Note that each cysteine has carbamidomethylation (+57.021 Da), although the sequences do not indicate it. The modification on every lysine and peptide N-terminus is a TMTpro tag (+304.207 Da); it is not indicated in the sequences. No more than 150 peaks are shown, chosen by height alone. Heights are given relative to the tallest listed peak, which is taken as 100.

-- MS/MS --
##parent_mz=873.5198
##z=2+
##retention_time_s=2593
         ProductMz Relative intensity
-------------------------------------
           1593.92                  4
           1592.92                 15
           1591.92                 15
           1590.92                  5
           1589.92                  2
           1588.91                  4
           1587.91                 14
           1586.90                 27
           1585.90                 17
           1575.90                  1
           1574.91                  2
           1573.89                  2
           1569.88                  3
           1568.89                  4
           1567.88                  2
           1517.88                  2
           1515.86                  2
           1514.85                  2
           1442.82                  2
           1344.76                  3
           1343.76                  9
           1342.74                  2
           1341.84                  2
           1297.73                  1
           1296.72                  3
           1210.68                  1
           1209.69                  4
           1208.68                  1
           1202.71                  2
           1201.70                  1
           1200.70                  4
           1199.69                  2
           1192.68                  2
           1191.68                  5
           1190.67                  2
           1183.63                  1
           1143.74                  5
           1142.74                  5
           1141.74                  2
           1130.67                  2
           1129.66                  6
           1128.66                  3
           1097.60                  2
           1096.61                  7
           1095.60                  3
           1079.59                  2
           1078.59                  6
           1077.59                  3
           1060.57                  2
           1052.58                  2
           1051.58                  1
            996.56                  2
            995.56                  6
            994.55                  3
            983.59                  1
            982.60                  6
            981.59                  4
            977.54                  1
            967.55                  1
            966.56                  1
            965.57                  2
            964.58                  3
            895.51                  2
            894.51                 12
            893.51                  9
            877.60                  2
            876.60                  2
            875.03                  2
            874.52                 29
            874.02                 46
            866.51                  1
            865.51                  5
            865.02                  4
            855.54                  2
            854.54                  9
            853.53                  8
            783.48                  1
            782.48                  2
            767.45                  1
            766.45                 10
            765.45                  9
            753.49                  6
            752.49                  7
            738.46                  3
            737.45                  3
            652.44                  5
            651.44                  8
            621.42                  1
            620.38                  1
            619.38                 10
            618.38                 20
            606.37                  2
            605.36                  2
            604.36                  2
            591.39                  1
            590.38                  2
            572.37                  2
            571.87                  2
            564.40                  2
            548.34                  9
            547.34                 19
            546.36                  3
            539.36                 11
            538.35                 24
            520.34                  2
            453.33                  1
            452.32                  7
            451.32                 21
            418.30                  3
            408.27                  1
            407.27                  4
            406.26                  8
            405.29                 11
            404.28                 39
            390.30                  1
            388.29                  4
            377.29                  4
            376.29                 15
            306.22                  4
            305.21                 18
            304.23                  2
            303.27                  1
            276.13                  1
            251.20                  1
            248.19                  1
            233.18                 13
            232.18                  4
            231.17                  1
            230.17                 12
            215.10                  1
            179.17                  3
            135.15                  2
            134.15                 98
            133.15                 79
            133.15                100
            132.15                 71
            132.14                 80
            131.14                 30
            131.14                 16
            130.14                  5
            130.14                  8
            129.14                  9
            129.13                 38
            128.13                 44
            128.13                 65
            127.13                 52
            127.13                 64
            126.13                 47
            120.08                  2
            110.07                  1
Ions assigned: y1 +K = 451.32; y2 +S = 538.35; y3 +I = 651.44; y4 +T = 752.49; y5 +T = 853.53; y6 +Q = 981.59; y7 +F = 1128.66; y8 +A = 1199.69; y9 +E[Methyl] = 1342.74; b1 +V = 404.28; b2 +E[Methyl] = 547.34; b3 +A = 618.38; b4 +F = 765.45; b5 +Q = 893.51; b6 +T = 994.55; b7 +T = 1095.60; b8 +I = 1208.68; y2-18 = 520.34; b7-18 = 1077.59; b8-18 = 1190.67; a1 = 376.29; a3 = 590.38; a4 = 737.45; a5 = 865.51; a6 = 966.56; int. E[Methyl]A = 215.10; int. FQ = 276.13; imm(F) = 120.08; intact tag = 305.21; reporter ion = 126.13; reporter ion = 127.13; reporter ion = 127.13; reporter ion = 128.13; reporter ion = 128.13; reporter ion = 129.13; reporter ion = 129.14; reporter ion = 130.14; reporter ion = 130.14; reporter ion = 131.14; reporter ion = 131.14; reporter ion = 132.14; reporter ion = 132.15; reporter ion = 133.15; reporter ion = 133.15; reporter ion = 134.15; reporter ion = 135.15; intact tag isotope = 306.22; a1 isotope = 377.29; b1 isotope = 405.29; y1 isotope = 452.32; y1 2nd isotope = 453.33; y2 isotope = 539.36; b2 isotope = 548.34; a3 isotope = 591.39; b3 isotope = 619.38; b3 2nd isotope = 620.38; y3 isotope = 652.44; a4 isotope = 738.46; y4 isotope = 753.49; y5 isotope = 854.54; y5 2nd isotope = 855.54; a5 isotope = 866.51
Candidate: VE[Methyl]AFQTTISK (probable)
PTMs: methylation on E2
Elemental formula: C67[13C]14H134N14[15N]4O23
Explained intensity: 73%
Bonds covered: 9 of 9
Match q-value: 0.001
Protein match: Proteasome activator complex subunit 2 (PSME2, Q9UL46)
Position in protein: 157-166
Neutral mass: 1745.025 Da

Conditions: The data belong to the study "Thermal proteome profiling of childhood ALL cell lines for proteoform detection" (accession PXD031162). Sample source (organism): Homo sapiens. Experimental condition: material: cells; health: childhood B cell precursor acute lymphoblastic leukemia; extract: soluble protein after heat treatment; fraction: 57. Proteins were proteolysed with trypsin. Spectra were recorded on Q Exactive HF using HCD fragmentation.